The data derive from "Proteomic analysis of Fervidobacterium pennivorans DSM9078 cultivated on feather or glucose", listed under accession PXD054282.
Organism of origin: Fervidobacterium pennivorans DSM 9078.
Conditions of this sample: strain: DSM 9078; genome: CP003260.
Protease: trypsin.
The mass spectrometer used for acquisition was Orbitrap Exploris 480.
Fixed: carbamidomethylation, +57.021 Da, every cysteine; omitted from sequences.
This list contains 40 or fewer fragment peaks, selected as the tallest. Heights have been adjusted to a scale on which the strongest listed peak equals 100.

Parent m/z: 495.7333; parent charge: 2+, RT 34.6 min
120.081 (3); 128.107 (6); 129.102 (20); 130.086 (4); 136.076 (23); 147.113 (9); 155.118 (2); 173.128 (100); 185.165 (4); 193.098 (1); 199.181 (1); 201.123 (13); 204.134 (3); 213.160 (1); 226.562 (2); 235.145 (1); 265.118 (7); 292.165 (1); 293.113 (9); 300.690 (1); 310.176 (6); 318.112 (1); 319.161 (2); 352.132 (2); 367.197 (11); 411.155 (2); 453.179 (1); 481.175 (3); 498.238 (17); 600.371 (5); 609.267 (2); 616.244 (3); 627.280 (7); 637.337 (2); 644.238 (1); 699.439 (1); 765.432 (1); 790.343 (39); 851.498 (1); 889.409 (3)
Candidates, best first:
* TVYEMGYK [99%]
PTMs: none; Molecular formula: C45H67N9O14S; Monoisotopic mass: 989.4528 Da; Bonds covered: 7 of 7; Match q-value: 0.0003; Protein: L-asparaginase/GlutRNAGln amidotransferase subunit D (Ferpe_1903, H9UEK9); Protein positions: 232-239; Taxon: Fervidobacterium pennivorans
Annotation: 129.102: y1-H2O, 130.086: y1-NH3, 136.076: Imm-Y, 147.113: y1, 173.128: a2, 201.123: b2, 265.118: internal-YE-CO, 292.165: y2-H2O, 293.113: internal-YE, 310.176: y2, 318.112: internal-EMG, 352.132: internal-MGY, 367.197: y3, 481.175: internal-YEMG, 498.238: y4, 609.267: y5-H2O, 627.280: y5, 790.343: y6, 889.409: y7